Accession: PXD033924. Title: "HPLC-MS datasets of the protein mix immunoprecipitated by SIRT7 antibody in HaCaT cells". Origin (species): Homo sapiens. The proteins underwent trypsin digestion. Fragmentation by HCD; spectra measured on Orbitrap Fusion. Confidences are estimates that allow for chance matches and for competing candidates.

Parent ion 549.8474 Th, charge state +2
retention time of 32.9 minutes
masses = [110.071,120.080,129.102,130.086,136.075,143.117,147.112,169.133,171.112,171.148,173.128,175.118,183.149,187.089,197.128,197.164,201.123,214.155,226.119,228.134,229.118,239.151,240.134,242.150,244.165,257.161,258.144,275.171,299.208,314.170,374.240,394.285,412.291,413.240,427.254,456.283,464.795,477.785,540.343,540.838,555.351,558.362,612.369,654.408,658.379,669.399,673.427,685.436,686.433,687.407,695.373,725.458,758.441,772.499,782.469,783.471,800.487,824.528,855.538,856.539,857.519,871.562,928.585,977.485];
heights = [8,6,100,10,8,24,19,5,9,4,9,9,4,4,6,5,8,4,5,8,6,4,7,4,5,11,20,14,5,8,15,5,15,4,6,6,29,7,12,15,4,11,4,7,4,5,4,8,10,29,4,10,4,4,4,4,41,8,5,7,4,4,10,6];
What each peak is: y1 +K = 147.11, y2 +Q = 275.17, y3 +V = 374.24, y5 +AI = 558.36, y6 +E = 687.41, y7 +L = 800.49, y8 +K = 928.59, y8++ = 464.80, b2 +GL = 171.11, b3 +K = 299.21, b4 +L = 412.29, b6 +EA = 612.37, b7 +I = 725.46, b8 +V = 824.53, y1-H2O = 129.10, y1-NH3 = 130.09, y2-H2O = 257.16, y2-NH3 = 258.14, y6-H2O = 669.40, y7-H2O = 782.47, y7-NH3 = 783.47, y8-NH3++ = 456.28, b4-H2O = 394.29, a2 = 143.12, prec-H2O++ = 540.84, int(VQ) = 228.13, int(LEA) = 314.17, int(EAIV) = 413.24, int(LEAI) = 427.25
Candidate peptides:
* GLKLEAIVQK (secure, 99%)
Monoisotopic mass: 1097.6808 Da; Error: -0.5 ppm; Bond coverage: 8 of 9; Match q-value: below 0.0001; Precursor neutral mass: 1097.680 Da; Order not shown by the fragments: G1-L2